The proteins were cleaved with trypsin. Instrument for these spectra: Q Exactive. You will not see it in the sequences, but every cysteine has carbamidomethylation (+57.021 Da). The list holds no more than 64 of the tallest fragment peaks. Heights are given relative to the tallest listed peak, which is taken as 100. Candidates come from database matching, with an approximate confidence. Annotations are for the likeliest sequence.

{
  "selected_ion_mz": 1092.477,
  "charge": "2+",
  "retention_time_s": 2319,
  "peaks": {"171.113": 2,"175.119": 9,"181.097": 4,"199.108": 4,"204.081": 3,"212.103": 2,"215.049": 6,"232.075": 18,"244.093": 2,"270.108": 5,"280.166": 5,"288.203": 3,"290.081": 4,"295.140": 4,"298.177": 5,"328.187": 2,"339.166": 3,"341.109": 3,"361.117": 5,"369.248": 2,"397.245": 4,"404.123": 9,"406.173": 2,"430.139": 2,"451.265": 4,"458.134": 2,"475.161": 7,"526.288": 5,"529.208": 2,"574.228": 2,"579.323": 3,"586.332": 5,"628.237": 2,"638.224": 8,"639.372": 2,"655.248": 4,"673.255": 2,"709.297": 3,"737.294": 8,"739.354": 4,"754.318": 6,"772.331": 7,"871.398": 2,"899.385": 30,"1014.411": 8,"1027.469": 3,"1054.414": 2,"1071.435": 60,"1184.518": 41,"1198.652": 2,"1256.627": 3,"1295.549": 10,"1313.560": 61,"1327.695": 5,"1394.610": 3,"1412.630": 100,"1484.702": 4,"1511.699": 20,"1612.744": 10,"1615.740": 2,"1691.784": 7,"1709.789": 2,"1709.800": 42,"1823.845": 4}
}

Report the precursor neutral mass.
2182.939 Da, which is the difference m/z − 1.00728 multiplied by 2.

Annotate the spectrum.
1412.63 is y11, 1313.56 is y10, 1071.44 is y8, 1709.80 is y14, 1184.52 is y9, 899.39 is y6, 1511.70 is y12, 232.08 is b2, 1612.74 is y13, 1295.55 is y10-H2O, 175.12 is y1, 404.12 is CEN internal, 1014.41 is y7, 475.16 is b4, 772.33 is b7, 1691.78 is y14-H2O, 754.32 is b7-H2O, 361.12 is b3, 280.17 is PTV-H2O internal, 298.18 is PTV internal, 526.29 is PTVVE internal, 290.08 is CE internal, 181.10 is PT-H2O internal, 1823.85 is y15, 397.25 is PTVV internal, 739.35 is y5, 655.25 is b6-H2O, 199.11 is PT internal, 451.27 is y3, 204.08 is a2, 1394.61 is y11-H2O, 288.20 is y2, 579.32 is y4, 871.40 is b8, 212.10 is NP internal, 458.13 is b4-NH3, 673.26 is b6, 171.11 is IG internal, 328.19 is VVE internal, 1054.41 is y8-NH3, 639.37 is PTVVEI internal, 244.09 is EN internal

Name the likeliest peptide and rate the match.
ACENPTVVEIGDCCQYLR, high

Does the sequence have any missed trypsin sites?
None present.

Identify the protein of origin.
Signal recognition particle 19 kDa protein (LOC112279314, A0A2K1KV03, Physcomitrium patens), residues 39 to 56.

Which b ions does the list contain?
b2, b3, b4, b6, b7 and b8.